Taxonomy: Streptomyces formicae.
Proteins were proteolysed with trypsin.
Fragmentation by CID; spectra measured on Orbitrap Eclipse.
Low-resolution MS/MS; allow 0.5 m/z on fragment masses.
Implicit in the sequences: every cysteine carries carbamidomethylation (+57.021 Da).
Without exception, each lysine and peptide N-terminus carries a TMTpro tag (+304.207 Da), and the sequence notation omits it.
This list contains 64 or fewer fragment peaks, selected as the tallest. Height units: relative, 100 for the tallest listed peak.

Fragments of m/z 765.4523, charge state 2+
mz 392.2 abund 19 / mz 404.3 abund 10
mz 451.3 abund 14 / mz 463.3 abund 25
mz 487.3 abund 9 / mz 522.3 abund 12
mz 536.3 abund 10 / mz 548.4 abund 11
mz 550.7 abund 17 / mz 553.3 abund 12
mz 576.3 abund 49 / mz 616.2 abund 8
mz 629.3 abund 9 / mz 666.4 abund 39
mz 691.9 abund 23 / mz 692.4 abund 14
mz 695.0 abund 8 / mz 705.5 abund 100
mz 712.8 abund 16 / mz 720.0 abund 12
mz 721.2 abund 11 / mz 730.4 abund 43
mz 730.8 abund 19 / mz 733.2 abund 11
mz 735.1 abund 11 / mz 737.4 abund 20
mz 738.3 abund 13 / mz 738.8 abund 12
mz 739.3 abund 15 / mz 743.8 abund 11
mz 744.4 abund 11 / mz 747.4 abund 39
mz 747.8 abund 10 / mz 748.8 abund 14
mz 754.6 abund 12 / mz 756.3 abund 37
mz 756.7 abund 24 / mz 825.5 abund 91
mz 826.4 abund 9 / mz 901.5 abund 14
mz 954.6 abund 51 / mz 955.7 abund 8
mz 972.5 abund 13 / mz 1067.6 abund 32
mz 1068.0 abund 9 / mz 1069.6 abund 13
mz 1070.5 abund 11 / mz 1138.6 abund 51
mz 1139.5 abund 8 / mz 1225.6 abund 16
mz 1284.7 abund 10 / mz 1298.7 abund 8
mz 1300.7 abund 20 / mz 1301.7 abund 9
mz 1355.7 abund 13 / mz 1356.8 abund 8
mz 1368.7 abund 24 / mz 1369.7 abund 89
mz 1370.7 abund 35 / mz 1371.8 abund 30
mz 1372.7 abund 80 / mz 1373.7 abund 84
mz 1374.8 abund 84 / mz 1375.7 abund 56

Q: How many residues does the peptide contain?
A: It has 13 residues.

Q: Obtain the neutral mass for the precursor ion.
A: In daltons, 1528.890, from (m/z − 1.00728) × 2.

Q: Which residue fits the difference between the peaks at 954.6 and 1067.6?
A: The gap is 113.0, which matches leucine or isoleucine (L/I), residue mass 113.1.

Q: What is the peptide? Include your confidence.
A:
1. SAIEPVAAGLAAR 0.99

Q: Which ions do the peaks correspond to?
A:
b4	705.5
y9	825.5
y10	954.6
y12	1138.6
b3	576.3
parent-H2O 2+	756.3
y11	1067.6
b2	463.3
b1	392.2
b6	901.5
b7	972.5
b12	1355.7
a3	548.4
b11	1284.7
y9 13C	826.4
y5	487.3
y7	629.3
y12 13C	1139.5
b12 13C	1356.8
y10 13C	955.7

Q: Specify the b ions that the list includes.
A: b1, b2, b3, b4, b6, b7, b11 and b12.

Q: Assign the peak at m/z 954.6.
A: The peak at m/z 954.6 is y10: the last 10 residues (EPVAAGLAAR), charge 1+.

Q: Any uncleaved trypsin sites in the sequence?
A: It has none.

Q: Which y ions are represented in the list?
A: y5, y7, y9, y10, y11 and y12.